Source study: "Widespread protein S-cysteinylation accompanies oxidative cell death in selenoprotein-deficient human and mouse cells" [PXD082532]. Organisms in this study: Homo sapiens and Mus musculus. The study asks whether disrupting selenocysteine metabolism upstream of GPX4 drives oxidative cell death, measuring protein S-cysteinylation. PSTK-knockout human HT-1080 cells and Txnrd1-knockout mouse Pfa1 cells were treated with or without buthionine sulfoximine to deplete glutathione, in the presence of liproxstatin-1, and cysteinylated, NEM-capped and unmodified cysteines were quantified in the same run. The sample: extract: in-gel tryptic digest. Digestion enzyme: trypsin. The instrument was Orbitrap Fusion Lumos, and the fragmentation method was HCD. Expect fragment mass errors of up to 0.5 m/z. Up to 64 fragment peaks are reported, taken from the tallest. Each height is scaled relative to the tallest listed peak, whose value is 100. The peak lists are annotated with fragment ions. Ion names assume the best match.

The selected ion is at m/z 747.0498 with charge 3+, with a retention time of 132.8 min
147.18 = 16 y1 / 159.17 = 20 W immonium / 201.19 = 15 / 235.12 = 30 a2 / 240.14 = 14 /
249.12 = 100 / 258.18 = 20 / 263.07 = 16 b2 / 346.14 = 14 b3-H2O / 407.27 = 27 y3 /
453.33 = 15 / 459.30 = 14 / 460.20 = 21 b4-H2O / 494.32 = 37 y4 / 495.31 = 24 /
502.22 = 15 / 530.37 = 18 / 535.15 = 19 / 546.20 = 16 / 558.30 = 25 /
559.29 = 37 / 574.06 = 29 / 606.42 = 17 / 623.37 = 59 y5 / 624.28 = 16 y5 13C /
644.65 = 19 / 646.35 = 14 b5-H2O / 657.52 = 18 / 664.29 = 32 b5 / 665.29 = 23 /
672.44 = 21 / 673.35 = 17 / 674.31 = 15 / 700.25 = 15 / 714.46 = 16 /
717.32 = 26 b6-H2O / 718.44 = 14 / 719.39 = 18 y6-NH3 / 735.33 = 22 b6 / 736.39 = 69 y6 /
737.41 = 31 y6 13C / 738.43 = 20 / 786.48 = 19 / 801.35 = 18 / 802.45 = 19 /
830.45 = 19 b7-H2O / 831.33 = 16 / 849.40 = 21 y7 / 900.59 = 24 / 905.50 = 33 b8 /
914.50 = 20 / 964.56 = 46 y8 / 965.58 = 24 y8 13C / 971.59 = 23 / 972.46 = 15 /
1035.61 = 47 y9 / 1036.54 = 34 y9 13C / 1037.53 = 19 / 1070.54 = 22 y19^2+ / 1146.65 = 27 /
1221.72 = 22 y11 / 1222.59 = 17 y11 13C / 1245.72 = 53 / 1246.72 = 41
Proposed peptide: [Acetyl]-GYTNWAIGLSVADLIESM[Oxidation]LK
Match probability: 0.75
Precursor neutral mass: 2238.128 Da